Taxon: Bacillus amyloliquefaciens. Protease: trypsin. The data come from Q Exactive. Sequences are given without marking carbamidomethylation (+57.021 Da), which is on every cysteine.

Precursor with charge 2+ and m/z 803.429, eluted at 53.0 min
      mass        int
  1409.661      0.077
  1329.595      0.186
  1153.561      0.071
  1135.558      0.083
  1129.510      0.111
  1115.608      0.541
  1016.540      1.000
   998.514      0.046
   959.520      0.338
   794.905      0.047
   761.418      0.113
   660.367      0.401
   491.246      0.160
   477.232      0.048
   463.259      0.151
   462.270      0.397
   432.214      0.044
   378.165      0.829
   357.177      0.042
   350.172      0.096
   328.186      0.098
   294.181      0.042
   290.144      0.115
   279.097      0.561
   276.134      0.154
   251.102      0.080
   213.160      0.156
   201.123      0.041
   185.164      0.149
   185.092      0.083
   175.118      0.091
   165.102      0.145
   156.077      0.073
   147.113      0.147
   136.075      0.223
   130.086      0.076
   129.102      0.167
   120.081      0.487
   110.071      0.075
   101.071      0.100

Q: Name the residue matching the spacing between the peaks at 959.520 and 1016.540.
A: The spacing comes out at 57.020. That corresponds to glycine (G), residue mass 57.021.

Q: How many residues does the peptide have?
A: 15 residues in total.

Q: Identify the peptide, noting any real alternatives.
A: YDVIVGPTTPTPAFK
Reliability: confident, 99%

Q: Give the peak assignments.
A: imm. F 120.081 | y1-H2O 129.102 | y1-NH3 130.086 | imm. Y 136.075 | y1 147.113 | int. VI-CO 185.164 | int. VI 213.160 | a2 251.102 | b2 279.097 | y2 294.181 | int. DVI 328.186 | a3 350.172 | int. GPTT 357.177 | b3 378.165 | y4 462.270 | b4 491.246 | y6 660.367 | y7 761.418 | y9 959.520 | y10 1016.540 | y11 1115.608

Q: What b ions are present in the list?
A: b2, b3 and b4.